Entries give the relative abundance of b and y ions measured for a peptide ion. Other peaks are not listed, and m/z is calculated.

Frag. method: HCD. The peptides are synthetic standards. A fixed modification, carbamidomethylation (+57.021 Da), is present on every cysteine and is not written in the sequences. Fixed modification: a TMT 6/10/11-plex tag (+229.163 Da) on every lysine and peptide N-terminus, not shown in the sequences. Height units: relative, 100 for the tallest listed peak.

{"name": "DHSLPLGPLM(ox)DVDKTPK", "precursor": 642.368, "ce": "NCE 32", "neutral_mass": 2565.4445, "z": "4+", "m_z": [237.168,241.632,285.148,341.690,345.197,376.276,390.216,446.758,466.321,473.328,475.269,482.256,507.630,523.834,539.981,558.988,569.288,573.368,574.376,580.337,596.683,629.034,630.882,682.372,704.400,760.942,779.425,809.468,837.979,892.509,894.521,931.634,943.047,949.530,1046.661,1145.729,1260.756], "I": [1,14,30,23,16,10,9,4,49,50,8,26,1,25,11,6,70,42,15,2,1,9,47,100,31,12,6,18,25,15,9,6,9,16,4,2,3], "ion": ["y2^2+","b2^2+","b3^2+","b4^2+","b1","y1","b5^2+","b6^2+","y4^2+","y2","b7^2+","b2","y9^3+","y5^2+","y10^3+","y11^3+","b3","y6^2+","y3","b9^2+","y12^3+","y13^3+","y7^2+","b4","y8^2+","y9^2+","b5","y10^2+","y11^2+","b6","y12^2+","y4","y13^2+","b7","y5","y6","y7"]}

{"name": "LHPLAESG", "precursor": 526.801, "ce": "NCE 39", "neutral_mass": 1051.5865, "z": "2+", "m_z": [163.071,343.254,345.729,381.247,445.768,480.313,573.288,577.366,690.450,761.487], "I": [9,27,16,16,5,100,1,2,5,2], "ion": ["y2","b1","b4^2+","b5^2+","b6^2+","b2","y6","b3","b4","b5"]}

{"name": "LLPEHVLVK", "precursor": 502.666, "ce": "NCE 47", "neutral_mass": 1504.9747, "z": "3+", "m_z": [343.254,344.252,376.276,410.250,456.338,475.344,553.391,588.428,682.434,687.497,819.493], "I": [77,18,49,13,100,32,5,26,49,6,1], "ion": ["b1","y4^2+","y1","b5^2+","b2","y2","b3","y3","b4","y4","b5"]}

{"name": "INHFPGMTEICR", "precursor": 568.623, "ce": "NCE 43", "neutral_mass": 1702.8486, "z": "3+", "m_z": [175.119,297.682,335.150,343.254,371.216,448.234,457.297,577.276,594.356,678.324,741.424,809.364,866.386,963.439], "I": [11,11,4,23,1,10,100,3,36,11,2,5,22,25], "ion": ["y1","b3^2+","y2","b1","b4^2+","y3","b2","y4","b3","y5","b4","y6","y7","y8"]}

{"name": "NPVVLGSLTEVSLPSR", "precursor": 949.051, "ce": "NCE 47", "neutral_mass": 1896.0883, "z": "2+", "m_z": [175.119,262.151,344.213,359.204,441.266,472.288,540.334,559.320,639.403,658.388,752.487,787.431,809.508,888.479,896.540,1001.563,1088.595,1145.616,1258.700,1357.769,1553.890], "I": [26,2,100,26,35,10,40,7,28,13,7,3,6,2,6,1,2,4,4,2,2], "ion": ["y1","y2","b1","y3","b2","y4","b3","y5","b4","y6","b5","y7","b6","y8","b7","y9","y10","y11","y12","y13","y15"]}

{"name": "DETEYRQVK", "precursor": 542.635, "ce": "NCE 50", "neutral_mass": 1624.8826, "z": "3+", "m_z": [345.197,376.276,461.787,474.240,475.344,512.251,526.309,575.287,576.280,603.403,641.354,704.330,867.393,1023.494], "I": [81,100,11,88,36,11,3,57,16,22,6,71,16,3], "ion": ["b1","y1","y5^2+","b2","y2","b6^2+","y6^2+","b3","b7^2+","y3","y8^2+","b4","b5","b6"]}

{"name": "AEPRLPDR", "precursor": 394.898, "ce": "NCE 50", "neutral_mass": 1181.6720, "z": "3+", "m_z": [175.119,290.146,301.207,342.206,377.222,387.199,430.250,500.283,527.303], "I": [100,8,61,8,2,23,34,11,2], "ion": ["y1","y2","b1","b4^2+","y6^2+","y3","b2","y4","b3"]}